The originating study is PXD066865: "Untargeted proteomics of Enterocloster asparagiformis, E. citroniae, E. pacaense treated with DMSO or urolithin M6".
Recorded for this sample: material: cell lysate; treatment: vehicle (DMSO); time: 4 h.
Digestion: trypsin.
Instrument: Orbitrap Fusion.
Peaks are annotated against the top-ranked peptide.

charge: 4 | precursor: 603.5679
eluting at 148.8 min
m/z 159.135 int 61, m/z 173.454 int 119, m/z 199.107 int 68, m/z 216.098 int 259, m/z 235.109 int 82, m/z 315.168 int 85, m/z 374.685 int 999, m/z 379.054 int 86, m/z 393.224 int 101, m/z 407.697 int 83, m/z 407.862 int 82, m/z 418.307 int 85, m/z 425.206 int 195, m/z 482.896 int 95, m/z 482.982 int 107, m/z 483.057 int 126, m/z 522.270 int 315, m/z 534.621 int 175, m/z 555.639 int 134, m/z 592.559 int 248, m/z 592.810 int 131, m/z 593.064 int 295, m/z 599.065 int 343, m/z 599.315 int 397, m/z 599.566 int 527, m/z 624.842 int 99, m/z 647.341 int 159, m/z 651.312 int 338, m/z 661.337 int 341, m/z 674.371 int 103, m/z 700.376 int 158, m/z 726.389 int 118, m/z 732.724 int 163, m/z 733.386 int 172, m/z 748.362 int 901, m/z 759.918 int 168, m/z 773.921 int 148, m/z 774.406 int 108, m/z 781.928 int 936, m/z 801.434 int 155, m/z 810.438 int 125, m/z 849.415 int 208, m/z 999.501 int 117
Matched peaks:
199.107,internal TP
216.098,b2
315.168,b3
374.685,y6²⁺
393.224,y3
425.206,y7²⁺
522.270,y4
599.065,parent-H2O⁴⁺
599.315,parent-NH3⁴⁺
599.566,parent-NH3⁴⁺ iso1
651.312,y5
732.724,y20³⁺
748.362,y6
781.928,b15²⁺
849.415,y7
Best candidate: TNVVLATLAGLTELKTPEEFAR and a calcium ion in place of two protons (+37.947 Da), position not fixed by the fragments (40%)
Neutral mass: 2410.242 Da